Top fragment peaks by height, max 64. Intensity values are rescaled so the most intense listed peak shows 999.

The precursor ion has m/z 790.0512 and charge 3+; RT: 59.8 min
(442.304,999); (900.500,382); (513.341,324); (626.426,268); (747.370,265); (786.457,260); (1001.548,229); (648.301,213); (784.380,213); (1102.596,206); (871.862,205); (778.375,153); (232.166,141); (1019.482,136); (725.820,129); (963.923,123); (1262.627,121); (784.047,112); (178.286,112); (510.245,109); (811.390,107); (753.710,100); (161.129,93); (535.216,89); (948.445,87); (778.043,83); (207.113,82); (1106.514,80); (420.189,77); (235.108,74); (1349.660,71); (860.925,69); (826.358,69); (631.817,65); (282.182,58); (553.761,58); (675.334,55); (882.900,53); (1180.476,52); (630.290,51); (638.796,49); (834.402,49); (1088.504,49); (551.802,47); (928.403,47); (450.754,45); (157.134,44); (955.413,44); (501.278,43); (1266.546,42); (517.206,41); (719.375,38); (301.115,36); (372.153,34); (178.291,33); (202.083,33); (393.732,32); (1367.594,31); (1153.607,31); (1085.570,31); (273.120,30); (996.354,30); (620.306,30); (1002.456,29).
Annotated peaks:
mz,ion
202.08,internal SN
207.11,a2
235.11,b2
273.12,internal SNA
282.18,internal LAP
301.12,internal GQD
372.15,internal AGQD
393.73,y7²⁺
420.19,b4
450.75,y8²⁺
501.28,y9²⁺
517.21,b5-H2O
535.22,b5
551.80,y10²⁺
620.31,a6
630.29,b6-H2O
631.82,y11²⁺
648.30,b6
675.33,y12²⁺
719.38,a7
747.37,b7
784.05,precursor-H2O³⁺
784.38,precursor-NH3³⁺
786.46,y7
811.39,y15²⁺
834.40,b8
860.93,y16²⁺
900.50,y8
948.45,b9
1001.55,y9
1002.46,b10-NH3
1019.48,b10
1085.57,y10-NH3
1088.50,b11-H2O
1102.60,y10
1106.51,b11
1262.63,y11
1266.55,b12
1349.66,y12
1367.59,b13
Proposed peptides:
- YAGQDIVSNASC(+57.02)TTNC(+71.04)LAPLAK | 65%
Neutral mass: 2367.132 Da

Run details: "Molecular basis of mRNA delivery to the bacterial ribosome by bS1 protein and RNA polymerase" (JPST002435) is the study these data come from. Sample source (organism): Escherichia coli. Recorded for this sample: fraction: peptide SEC fraction 8. Peptides were produced with trypsin as the protease. Fragmentation was carried out by HCD, with Orbitrap Fusion Lumos as the instrument.